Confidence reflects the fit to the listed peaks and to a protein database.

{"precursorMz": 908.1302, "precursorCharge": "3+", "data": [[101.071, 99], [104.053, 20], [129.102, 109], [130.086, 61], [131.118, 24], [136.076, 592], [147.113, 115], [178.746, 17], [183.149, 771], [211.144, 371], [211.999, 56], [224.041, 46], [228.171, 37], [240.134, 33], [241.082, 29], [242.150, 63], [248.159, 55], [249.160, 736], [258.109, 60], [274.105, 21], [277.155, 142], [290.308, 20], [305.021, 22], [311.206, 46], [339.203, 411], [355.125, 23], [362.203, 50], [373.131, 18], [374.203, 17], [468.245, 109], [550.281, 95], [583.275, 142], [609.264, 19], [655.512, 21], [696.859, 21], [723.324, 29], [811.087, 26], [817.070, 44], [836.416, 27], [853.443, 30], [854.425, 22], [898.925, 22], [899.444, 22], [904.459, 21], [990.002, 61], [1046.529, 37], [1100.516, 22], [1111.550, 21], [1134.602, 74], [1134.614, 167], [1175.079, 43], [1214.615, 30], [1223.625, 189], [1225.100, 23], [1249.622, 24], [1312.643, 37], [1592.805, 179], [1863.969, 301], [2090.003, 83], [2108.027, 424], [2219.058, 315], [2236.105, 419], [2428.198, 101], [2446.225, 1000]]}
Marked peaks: 147.11 [y1]; 248.16 [y2]; 362.20 [y3]; 550.28 [y5]; 1134.61 [y10]; 1249.62 [y11]; 696.86 [y12²⁺]; 1592.81 [y14]; 853.44 [y15²⁺]; 1863.97 [y17]; 990.00 [y18²⁺]; 2108.03 [y19]; 2236.11 [y20]; 1175.08 [y21²⁺]; 2446.23 [y22]; 1223.63 [y22²⁺]; 277.16 [b2]; 374.20 [b3]; 129.10 [y1-H2O]; 130.09 [y1-NH3]; 2090.00 [y19-H2O]; 2219.06 [y20-NH3]; 2428.20 [y22-H2O]; 1214.62 [y22-H2O²⁺]; 249.16 [a2]; 183.15 [internal-IP-CO]; 211.14 [internal-IP]; 242.15 [internal-LQ]; 258.11 [internal-QE]; 274.11 [internal-DGT]; 339.20 [internal-PLQ]; 468.25 [internal-PLQE]; 583.28 [internal-PLQED]; 101.07 [Imm-Q]; 136.08 [Imm-Y]
Call: YIPLQEDGTISLE(me)DVRETVTSNTK [80%]; or YIPLQEDGTISLED(me)VRETVTSNTK [5%]
Same sequence; the site is what is uncertain.
Protein: Cysteine desulfurase SufS (sufS, O32164)
Position in protein: 141-164
Taxon: Bacillus subtilis
Neutral mass: 2721.369 Da

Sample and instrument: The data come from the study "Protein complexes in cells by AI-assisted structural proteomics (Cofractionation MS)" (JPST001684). The sample analysed here came from Bacillus subtilis subsp. subtilis str. 168. The proteins were cleaved with trypsin. What were the spectra measured on? Q Exactive.